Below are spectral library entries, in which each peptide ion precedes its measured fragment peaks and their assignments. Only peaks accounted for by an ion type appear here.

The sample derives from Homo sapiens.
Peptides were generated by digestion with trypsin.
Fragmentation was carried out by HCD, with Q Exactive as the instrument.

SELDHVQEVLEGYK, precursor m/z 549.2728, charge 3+
129.102: I = 27 <y1-H2O+>
130.086: I = 17 <y1-NH3+>
136.075: I = 24 <immonium Y>
147.112: I = 33 <y1+>
189.086: I = 100 <a2+>
217.081: I = 60 <b2+>
253.092: I = 14 <internal DH>
366.177: I = 34 <internal LDH>
367.197: I = 29 <y3+>
465.246: I = 14 <internal LDHV>
496.238: I = 19 <y4+>
601.313: I = 30 <y10++>
609.325: I = 33 <y5+>
658.828: I = 15 <y11++>
708.387: I = 15 <y6+>
715.368: I = 36 <y12++>
715.868: I = 37 <y12++ isotope>
837.438: I = 14 <y7+>
938.419: I = 15 <b8+>
948.470: I = 12 <y8-NH3+>
965.492: I = 33 <y8+>
1064.566: I = 23 <y9+>
Match confidence: very high